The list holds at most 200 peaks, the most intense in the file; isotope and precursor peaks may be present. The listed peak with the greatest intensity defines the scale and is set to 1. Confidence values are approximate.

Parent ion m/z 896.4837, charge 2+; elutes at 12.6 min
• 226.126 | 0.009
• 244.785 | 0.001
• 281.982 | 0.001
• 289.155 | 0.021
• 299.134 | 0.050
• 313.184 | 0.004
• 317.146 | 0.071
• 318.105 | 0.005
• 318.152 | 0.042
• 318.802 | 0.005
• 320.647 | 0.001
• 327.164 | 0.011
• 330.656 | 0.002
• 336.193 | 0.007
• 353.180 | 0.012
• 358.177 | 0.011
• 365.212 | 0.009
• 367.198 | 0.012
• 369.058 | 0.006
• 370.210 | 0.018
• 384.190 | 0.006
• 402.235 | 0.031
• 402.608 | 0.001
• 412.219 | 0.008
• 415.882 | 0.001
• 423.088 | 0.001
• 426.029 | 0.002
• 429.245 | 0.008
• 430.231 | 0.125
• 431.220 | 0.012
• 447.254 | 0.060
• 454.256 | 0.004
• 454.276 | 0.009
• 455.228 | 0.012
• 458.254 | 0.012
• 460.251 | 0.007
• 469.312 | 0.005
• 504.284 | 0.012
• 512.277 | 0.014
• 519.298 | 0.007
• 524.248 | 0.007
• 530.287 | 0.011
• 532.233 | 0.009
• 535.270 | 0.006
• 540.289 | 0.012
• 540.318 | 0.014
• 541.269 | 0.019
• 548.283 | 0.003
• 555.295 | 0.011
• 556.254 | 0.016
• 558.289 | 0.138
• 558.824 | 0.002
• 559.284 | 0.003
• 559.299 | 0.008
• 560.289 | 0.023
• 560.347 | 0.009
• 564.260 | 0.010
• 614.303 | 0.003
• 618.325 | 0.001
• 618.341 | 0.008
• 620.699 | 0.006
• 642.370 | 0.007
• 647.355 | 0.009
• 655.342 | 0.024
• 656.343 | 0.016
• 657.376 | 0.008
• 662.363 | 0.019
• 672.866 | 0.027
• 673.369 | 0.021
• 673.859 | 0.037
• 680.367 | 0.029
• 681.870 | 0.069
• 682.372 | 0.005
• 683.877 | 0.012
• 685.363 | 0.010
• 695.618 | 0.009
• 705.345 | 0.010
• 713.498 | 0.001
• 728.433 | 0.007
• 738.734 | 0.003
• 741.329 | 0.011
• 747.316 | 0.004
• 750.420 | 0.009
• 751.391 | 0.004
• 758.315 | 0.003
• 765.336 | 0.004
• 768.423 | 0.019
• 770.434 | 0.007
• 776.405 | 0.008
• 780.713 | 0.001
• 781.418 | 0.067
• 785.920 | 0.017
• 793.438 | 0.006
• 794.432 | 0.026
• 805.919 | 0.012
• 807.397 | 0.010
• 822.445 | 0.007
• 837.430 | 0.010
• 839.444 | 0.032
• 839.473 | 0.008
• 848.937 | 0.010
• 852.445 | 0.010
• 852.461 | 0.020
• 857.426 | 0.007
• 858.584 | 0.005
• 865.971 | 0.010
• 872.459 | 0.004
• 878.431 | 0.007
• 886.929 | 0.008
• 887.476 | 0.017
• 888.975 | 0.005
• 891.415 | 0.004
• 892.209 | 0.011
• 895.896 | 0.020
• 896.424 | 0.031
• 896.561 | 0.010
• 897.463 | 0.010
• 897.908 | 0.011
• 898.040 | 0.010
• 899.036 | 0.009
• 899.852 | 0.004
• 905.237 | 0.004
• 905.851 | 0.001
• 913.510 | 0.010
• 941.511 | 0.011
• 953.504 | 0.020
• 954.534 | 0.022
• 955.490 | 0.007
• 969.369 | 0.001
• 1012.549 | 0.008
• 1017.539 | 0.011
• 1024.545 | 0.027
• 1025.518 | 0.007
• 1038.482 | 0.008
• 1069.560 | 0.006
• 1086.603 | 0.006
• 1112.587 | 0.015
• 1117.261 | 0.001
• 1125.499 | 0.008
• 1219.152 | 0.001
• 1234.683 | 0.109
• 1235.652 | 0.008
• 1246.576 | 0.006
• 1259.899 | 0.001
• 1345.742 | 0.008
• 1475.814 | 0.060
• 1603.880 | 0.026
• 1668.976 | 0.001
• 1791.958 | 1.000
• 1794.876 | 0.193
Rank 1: STQIQPIATATPEHVAK - secure
Elemental formula: C78H130N22O26 | Theoretical neutral mass: 1790.9527 Da | Explained intensity: 63% | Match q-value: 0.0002 | Source protein: Phosphoribosylformylglycinamidine synthase (Amuc_0535, B2UP03) | Location: 28-44 | Protein's organism: Akkermansia muciniphila | Neutral mass: 1790.953 Da | Order not shown by the fragments: S1-T2, P12-E13, H14-K17
Ion assignments:
- 1791.958: prec
- 558.289: b5
- 430.231: b4
- 1234.683: y12
- 317.146: b3
- 681.870: y13++
- 781.418: y7
- 1475.814: y14
- 299.134: b3-H2O
- 402.235: a4
- 680.367: y6
- 1024.545: y10
- 672.866: y13-H2O++
- 1603.880: y15
- 655.342: b6
- 289.155: a3
- 673.369: y13-H2O++ isotope
- 852.461: y8
- 953.504: y9
- 541.269: b5-NH3
- 768.423: b7
- 662.363: y6-H2O
- 370.210: internal-QIQ
- 887.476: prec-H2O++
- 656.343: b6 isotope
- 1112.587: b11
- 454.276: y4
- 750.420: b7-H2O
- 412.219: b4-H2O
- 839.473: b8
- 822.445: b8-NH3
- 793.438: y15-H2O++
- 682.372: y13++ isotope
- 751.391: b7-NH3

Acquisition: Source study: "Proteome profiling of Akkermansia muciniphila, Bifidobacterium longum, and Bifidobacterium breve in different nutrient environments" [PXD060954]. The sample was taken from Akkermansia muciniphila ATCC BAA-835. The protease used was trypsin. Note that the instrument was timsTOF Pro.